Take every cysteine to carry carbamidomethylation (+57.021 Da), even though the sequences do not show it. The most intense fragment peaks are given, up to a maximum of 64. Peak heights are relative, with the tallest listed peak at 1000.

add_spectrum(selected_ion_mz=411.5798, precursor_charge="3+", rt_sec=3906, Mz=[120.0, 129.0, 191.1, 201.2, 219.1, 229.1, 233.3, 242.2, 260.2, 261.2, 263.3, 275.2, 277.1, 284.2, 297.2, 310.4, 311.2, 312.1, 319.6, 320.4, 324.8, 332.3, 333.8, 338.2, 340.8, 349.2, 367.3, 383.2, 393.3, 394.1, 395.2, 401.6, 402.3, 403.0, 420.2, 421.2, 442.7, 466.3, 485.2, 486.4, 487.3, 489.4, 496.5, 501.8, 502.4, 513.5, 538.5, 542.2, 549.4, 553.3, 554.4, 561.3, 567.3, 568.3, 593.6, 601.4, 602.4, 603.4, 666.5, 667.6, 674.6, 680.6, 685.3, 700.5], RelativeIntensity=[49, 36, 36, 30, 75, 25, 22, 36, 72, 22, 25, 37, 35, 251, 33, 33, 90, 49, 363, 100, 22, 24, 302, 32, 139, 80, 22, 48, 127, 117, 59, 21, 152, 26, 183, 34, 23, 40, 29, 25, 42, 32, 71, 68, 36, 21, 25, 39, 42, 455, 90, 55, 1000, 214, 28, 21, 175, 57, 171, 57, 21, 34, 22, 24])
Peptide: LKPDVIFATTK - confident
Modifications: none; Calculated monoisotopic mass: 1231.7176 Da; Mass error: -0.0 ppm; Bond coverage: 5 of 10; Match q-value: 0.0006; Organism: Thermaerobacillus caldiproteolyticus; Precursor neutral mass: 1231.718 Da
Assigned peaks: 120.0 (imm(F)) | 242.2 (b2) | 284.2 (y5²⁺) | 311.2 (a3) | 333.8 (b6²⁺) | 340.8 (y6²⁺) | 349.2 (y3) | 402.3 (y4-H2O) | 420.2 (y4) | 421.2 (y4 iso1) | 442.7 (b8²⁺) | 553.3 (b5) | 554.4 (b5 iso1) | 567.3 (y5) | 568.3 (y5 iso1) | 666.5 (b6) | 667.6 (b6 iso1)

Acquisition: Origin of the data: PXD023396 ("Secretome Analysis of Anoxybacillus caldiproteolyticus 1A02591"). In terms of species, the sample is from Thermaerobacillus caldiproteolyticus. Sample conditions: strain: 1A02591; material: culture supernatant (secretome); medium: casein medium (0.3% casein, 0.2% yeast extract, artificial seawater, pH 7.5); time: 12 h growth at 55°C; extract: TCA/acetone precipitated proteins, trypsin digest; genome: JAEILW000000000. Peptides were generated by digestion with trypsin. Mass spectrometer: LTQ Orbitrap Elite. Fragmentation method: CID. Low-resolution MS/MS; allow 0.5 m/z on fragment masses.